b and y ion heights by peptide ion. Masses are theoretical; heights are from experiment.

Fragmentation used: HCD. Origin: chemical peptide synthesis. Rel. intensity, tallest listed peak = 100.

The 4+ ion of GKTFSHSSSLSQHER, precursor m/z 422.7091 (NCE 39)
* 175.119 -> 86.62 "y(1)"
* 186.124 -> 42.58 "b(2)"
* 286.147 -> 12.33 "y(7)+++"
* 304.162 -> 61.52 "y(2)"
* 328.659 -> 19.19 "y(5)++"
* 441.220 -> 98.29 "y(3)"
* 515.749 -> 19.29 "y(9)++"
* 569.279 -> 44.60 "y(4)"
* 656.311 -> 100.00 "y(5)"
* 769.395 -> 21.96 "y(6)"
* 856.427 -> 14.33 "y(7)"
* 943.459 -> 18.60 "y(8)"
* 1030.491 -> 26.95 "y(9)"

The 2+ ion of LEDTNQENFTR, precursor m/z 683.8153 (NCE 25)
* 175.119 -> 15.36 "y(1)"
* 243.134 -> 81.30 "b(2)"
* 276.167 -> 26.83 "y(2)"
* 358.161 -> 30.47 "b(3)"
* 397.693 -> 0.46 "y(6)++"
* 423.235 -> 24.02 "y(3)"
* 454.715 -> 6.13 "y(7)++"
* 459.209 -> 15.39 "b(4)"
* 505.239 -> 4.07 "y(8)++"
* 537.278 -> 40.14 "y(4)"
* 562.752 -> 12.84 "y(9)++"
* 573.251 -> 9.89 "b(5)"
* 627.273 -> 10.82 "y(10)++"
* 666.321 -> 62.21 "y(5)"
* 701.310 -> 9.19 "b(6)"
* 794.379 -> 37.89 "y(6)"
* 830.353 -> 4.47 "b(7)"
* 908.422 -> 40.36 "y(7)"
* 944.396 -> 2.13 "b(8)"
* 1009.470 -> 30.74 "y(8)"
* 1091.464 -> 3.02 "b(9)"
* 1124.497 -> 100.00 "y(9)"
* 1192.512 -> 1.07 "b(10)"
* 1253.539 -> 11.85 "y(10)"

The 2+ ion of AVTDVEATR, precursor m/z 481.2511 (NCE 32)
* 171.113 -> 23.43 "b(2)"
* 175.119 -> 30.20 "y(1)"
* 272.160 -> 3.83 "b(3)"
* 276.167 -> 4.15 "y(2)"
* 347.204 -> 13.96 "y(3)"
* 387.187 -> 3.51 "b(4)"
* 476.246 -> 31.96 "y(4)"
* 575.315 -> 50.20 "y(5)"
* 615.298 -> 2.22 "b(6)"
* 690.342 -> 29.66 "y(6)"
* 791.389 -> 100.00 "y(7)"

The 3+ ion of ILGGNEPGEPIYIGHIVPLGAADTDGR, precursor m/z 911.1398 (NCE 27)
* 175.119 -> 1.70 "y(1)"
* 227.175 -> 10.16 "b(2)"
* 232.140 -> 8.39 "y(2)"
* 284.197 -> 2.88 "b(3)"
* 341.218 -> 1.75 "b(4)"
* 448.215 -> 5.08 "y(4)"
* 455.261 -> 3.72 "b(5)"
* 486.741 -> 4.96 "y(10)++"
* 563.242 -> 1.12 "y(5)"
* 584.304 -> 14.60 "b(6)"
* 634.279 -> 0.90 "y(6)"
* 661.347 -> 2.12 "y(13)++"
* 681.357 -> 2.51 "b(7)"
* 689.857 -> 2.80 "y(14)++"
* 705.316 -> 1.10 "y(7)"
* 746.399 -> 2.12 "y(15)++"
* 762.338 -> 4.86 "y(8)"
* 774.396 -> 3.87 "b(15)++"
* 827.931 -> 2.53 "y(16)++"
* 830.938 -> 2.89 "b(16)++"
* 867.421 -> 4.66 "b(9)"
* 875.422 -> 1.41 "y(9)"
* 880.473 -> 4.83 "b(17)++"
* 884.473 -> 1.31 "y(17)++"
* 932.999 -> 26.81 "y(18)++"
* 964.473 -> 3.16 "b(10)"
* 972.474 -> 43.31 "y(10)"
* 997.521 -> 2.30 "y(19)++"
* 1026.031 -> 4.73 "y(20)++"
* 1071.543 -> 13.34 "y(11)"
* 1074.558 -> 100.00 "y(21)++"
* 1077.557 -> 4.02 "b(11)"
* 1139.079 -> 8.04 "y(22)++"
* 1184.627 -> 6.05 "y(12)"
* 1193.126 -> 1.39 "b(24)++"
* 1196.101 -> 3.74 "y(23)++"
* 1224.611 -> 3.84 "y(24)++"
* 1240.621 -> 1.36 "b(12)"
* 1253.122 -> 24.82 "y(25)++"
* 1309.664 -> 1.77 "y(26)++"
* 1321.686 -> 1.99 "y(13)"
* 1378.707 -> 7.33 "y(14)"
* 1654.855 -> 0.99 "y(16)"

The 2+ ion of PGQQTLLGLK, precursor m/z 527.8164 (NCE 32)
* 147.113 -> 59.96 "y(1)"
* 155.081 -> 41.33 "b(2)"
* 260.197 -> 10.36 "y(2)"
* 283.140 -> 45.29 "b(3)"
* 317.218 -> 51.81 "y(3)"
* 411.199 -> 9.46 "b(4)"
* 430.302 -> 22.16 "y(4)"
* 479.290 -> 9.48 "y(9)++"
* 543.386 -> 12.34 "y(5)"
* 644.434 -> 30.76 "y(6)"
* 738.414 -> 8.34 "b(7)"
* 772.493 -> 31.32 "y(7)"
* 795.436 -> 19.58 "b(8)"
* 900.551 -> 17.98 "y(8)"
* 957.573 -> 100.00 "y(9)"

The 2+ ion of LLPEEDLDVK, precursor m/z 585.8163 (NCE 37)
* 147.113 -> 44.63 "y(1)"
* 227.175 -> 21.48 "b(2)"
* 246.181 -> 100.00 "y(2)"
* 361.208 -> 17.75 "y(3)"
* 453.271 -> 0.84 "b(4)"
* 472.732 -> 57.32 "y(8)++"
* 474.292 -> 23.74 "y(4)"
* 589.319 -> 15.58 "y(5)"
* 718.362 -> 41.02 "y(6)"
* 847.404 -> 45.09 "y(7)"
* 944.457 -> 49.05 "y(8)"
* 1057.541 -> 1.00 "y(9)"

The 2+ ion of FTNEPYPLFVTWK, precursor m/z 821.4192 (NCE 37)
* 147.113 -> 22.60 "y(1)"
* 249.123 -> 38.23 "b(2)"
* 333.192 -> 42.72 "y(2)"
* 363.166 -> 27.91 "b(3)"
* 434.240 -> 77.64 "y(3)"
* 445.760 -> 11.81 "y(7)++"
* 492.209 -> 14.69 "b(4)"
* 527.292 -> 1.77 "y(8)++"
* 533.308 -> 40.31 "y(4)"
* 589.262 -> 1.68 "b(5)"
* 680.377 -> 40.58 "y(5)"
* 752.325 -> 1.12 "b(6)"
* 793.461 -> 11.94 "y(6)"
* 890.513 -> 100.00 "y(7)"
* 1053.577 -> 14.26 "y(8)"
* 1150.630 -> 38.21 "y(9)"
* 1279.672 -> 2.32 "y(10)"
* 1393.715 -> 1.63 "y(11)"